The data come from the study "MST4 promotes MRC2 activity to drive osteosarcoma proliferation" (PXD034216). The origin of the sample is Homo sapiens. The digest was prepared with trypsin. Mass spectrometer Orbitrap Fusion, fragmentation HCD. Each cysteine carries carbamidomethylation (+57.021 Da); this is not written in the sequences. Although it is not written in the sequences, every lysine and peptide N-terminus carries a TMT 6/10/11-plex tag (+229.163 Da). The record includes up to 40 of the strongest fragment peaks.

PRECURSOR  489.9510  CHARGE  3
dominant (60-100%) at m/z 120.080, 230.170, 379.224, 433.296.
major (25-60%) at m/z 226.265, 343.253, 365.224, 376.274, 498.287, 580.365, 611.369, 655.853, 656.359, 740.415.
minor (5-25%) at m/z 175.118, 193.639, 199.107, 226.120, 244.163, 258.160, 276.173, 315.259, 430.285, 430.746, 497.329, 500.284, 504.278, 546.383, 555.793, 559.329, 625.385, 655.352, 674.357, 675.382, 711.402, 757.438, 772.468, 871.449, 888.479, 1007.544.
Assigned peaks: y1 +K (376.274), y2 +G (433.296), y3 +F (580.365), y4 +M (711.402), b1(2+) +R (193.639), b2(2+) +E (258.160), b4 +LE (757.438), b4(2+) (379.224), b5 +M (888.479), b2-17 (498.287), b3-17 (611.369), b4-17 (740.415), b5-17 (871.449), imm(F) (120.080), intact tag (230.170)
What it could be:
* RELEMFGK (confidence 99%)
Mods: only the fixed ones | Chemical formula: C60[13C]8H112N14[15N]2O17S | Calculated mass: 1466.8321 Da | Precursor error: -0.6 ppm | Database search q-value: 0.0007 | Source protein: Inactive tyrosine-protein kinase 7 (PTK7, Q13308) | Organism: Homo sapiens